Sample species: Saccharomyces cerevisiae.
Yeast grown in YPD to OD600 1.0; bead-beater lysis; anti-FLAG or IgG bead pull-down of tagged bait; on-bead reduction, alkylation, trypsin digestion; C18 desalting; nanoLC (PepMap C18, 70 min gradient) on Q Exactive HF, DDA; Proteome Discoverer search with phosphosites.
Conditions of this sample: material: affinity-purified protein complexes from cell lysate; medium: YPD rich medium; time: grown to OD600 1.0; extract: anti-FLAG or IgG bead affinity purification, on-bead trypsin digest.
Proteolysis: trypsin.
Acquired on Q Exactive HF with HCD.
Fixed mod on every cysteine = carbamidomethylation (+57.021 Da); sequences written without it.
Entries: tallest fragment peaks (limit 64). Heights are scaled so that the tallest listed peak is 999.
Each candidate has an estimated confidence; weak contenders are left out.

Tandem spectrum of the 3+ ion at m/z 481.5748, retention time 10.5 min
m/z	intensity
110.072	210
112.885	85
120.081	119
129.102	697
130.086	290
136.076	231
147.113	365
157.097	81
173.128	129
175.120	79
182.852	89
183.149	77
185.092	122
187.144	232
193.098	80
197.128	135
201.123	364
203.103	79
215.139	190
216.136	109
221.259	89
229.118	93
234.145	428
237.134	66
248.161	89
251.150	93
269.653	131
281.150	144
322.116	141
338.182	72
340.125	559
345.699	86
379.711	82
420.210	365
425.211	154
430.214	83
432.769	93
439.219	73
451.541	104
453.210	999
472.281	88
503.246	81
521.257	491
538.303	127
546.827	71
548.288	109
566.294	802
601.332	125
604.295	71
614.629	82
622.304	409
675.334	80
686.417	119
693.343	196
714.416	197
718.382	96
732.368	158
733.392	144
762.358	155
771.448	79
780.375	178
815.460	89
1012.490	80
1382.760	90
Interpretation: DSHLIPSATTGESK (confident, 99%)
Modifications: none
Elemental formula: C60H99N17O24
Monoisotopic mass: 1441.7049 Da
Mass error: -1.6 ppm
Neutral mass: 1441.703 Da
Fragment matches:
mz,ion
110.072,imm H
129.102,y1-H2O
130.086,y1-NH3
147.113,y1
157.097,int(PS-CO)
185.092,int(PS)
203.103,int(TT)
216.136,y2-H2O
234.145,y2
251.150,int(HL)
322.116,b3-H2O
338.182,int(SHL)
340.125,b3
420.210,y4
430.214,y9-H2O^2
439.219,y9^2
453.210,b4
503.246,y5-H2O
521.257,y5
538.303,a5
548.288,b5-H2O
566.294,b5
604.295,y6-H2O
622.304,y6
675.334,y7-H2O
693.343,y7
732.368,b7-H2O
762.358,y8-H2O
780.375,y8